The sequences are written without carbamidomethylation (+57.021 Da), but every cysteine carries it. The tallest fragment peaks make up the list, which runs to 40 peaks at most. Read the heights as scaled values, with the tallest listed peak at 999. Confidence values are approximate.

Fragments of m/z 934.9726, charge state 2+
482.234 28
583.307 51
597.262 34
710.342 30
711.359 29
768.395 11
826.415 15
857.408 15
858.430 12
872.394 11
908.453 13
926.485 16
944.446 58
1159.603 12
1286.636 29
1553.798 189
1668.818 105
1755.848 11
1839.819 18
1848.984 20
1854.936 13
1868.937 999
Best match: ISDPGLQK[hydroxyisobutyryl]SFLDSGYR
P(correct): 0.90
Theoretical neutral mass: 1867.9316 Da; Intensity explained: 93%; Backbone bonds with an ion: 10 of 15; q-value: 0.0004; Protein match: Vinculin (Vcl, Q64727); Protein's organism: Mus musculus
Marked peaks:
mz,ion
482.234,y4
597.262,y5
710.342,y6
857.408,y7
944.446,y8
1286.636,y10
1553.798,y13
1668.818,y14
1755.848,y15
583.307,b6
711.359,b7
1159.603,b10
768.395,y13-H2O 2+
1868.937,prec

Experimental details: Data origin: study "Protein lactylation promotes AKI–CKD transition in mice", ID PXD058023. Sample origin: Mus musculus. Protein digestion was performed with trypsin. Which instrument? timsTOF Pro. Fragment peaks have been charge-reduced to 1+ wherever their charge could be determined.